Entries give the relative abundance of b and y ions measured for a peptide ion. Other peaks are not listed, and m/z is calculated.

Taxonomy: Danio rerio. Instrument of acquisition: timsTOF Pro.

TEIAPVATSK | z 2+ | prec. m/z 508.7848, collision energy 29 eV
231.098 62 b2
335.193 46 y3
344.182 35 b3
406.230 71 y4
415.219 6 b4
505.298 40 y5
602.351 100 y6
611.340 33 b6
673.388 100 y7
786.472 91 y8
870.457 17 b9
915.515 5 y9

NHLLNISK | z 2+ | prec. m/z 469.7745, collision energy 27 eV
252.109 8 b2
347.229 40 y3
365.193 18 b3
461.272 8 y4
478.277 34 b4
592.320 100 b5
705.404 2 b6
792.436 5 b7
824.499 3 y7

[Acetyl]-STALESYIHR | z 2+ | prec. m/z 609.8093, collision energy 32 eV
231.098 6 b2
302.135 75 b3
312.178 19 y2
415.219 43 b4
425.262 23 y3
544.261 14 b5
588.325 28 y4
631.293 2 b6
675.357 100 y5
804.400 88 y6
917.484 57 y7
988.521 37 y8
1044.500 9 b9

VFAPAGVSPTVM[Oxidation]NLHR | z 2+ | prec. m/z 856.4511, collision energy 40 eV
247.144 57 b2
312.178 33 y2
318.181 28 b3
415.234 11 b4
425.262 12 y3
486.271 47 b5
539.305 54 y4
543.293 67 b6
642.361 49 b7
686.340 60 y5
729.393 27 b8
785.409 15 y6
826.446 100 b9
886.456 48 y7
983.509 76 y8
1026.562 10 b11
1070.541 64 y9
1169.609 10 y10
1226.631 49 y11
1394.721 34 y13
1537.783 38 b15

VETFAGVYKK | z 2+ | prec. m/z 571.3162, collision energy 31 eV
229.118 19 b2
275.208 22 y2
330.166 24 b3
438.271 80 y3
477.234 12 b4
537.340 7 y4
548.271 3 b5
594.361 75 y5
605.293 8 b6
665.398 100 y6
704.361 3 b7
812.466 57 y7
913.514 61 y8
995.520 8 b9
1042.557 3 y9

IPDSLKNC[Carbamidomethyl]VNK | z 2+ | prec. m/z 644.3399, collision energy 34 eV
261.156 53 y2
326.171 69 b3
360.224 53 y3
413.203 69 b4
520.255 84 y4
526.287 71 b5
634.298 100 y5
654.382 71 b6
762.393 49 y6
768.425 49 b7
875.477 20 y7
928.456 43 b8
962.509 59 y8
1077.536 65 y9
1141.567 43 b10
1174.589 41 y10

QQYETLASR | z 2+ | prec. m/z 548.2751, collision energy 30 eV
257.124 12 b2
262.151 14 y2
333.188 32 y3
420.188 24 b3
446.272 68 y4
547.320 100 y5
676.362 50 y6
834.399 11 b7
839.426 43 y7
921.431 7 b8
967.484 7 y8

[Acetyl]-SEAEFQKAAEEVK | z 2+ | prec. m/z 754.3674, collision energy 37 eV
246.181 46 y2
259.092 59 b2
330.130 74 b3
375.224 35 y3
459.172 10 b4
504.266 10 y4
575.304 26 y5
606.241 47 b5
646.341 30 y6
774.436 100 y7
902.494 26 y8
933.431 20 b8
1004.468 27 b9
1049.563 57 y9
1133.511 25 b10
1178.605 37 y10
1249.642 48 y11
1262.554 21 b11

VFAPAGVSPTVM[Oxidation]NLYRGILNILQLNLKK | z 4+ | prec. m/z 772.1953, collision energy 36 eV
247.144 63 b2
275.208 11 y2
318.181 73 b3
372.242 70 y6++
388.292 38 y3
415.234 52 b4
428.784 100 y7++
485.326 77 y8++
502.335 96 y4
542.348 78 y9++
543.293 16 b6
615.419 62 y5
743.477 71 y6
856.561 62 y7
957.088 27 y16++
1083.688 33 y9
1130.664 85 y19++
1179.191 33 y20++

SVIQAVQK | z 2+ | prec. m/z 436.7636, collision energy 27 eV
275.171 11 y2
300.192 15 b3
374.240 25 y3
428.250 19 b4
445.277 70 y4
499.287 7 b5
573.336 52 y5
598.356 3 b6
686.420 100 y6
785.488 9 y7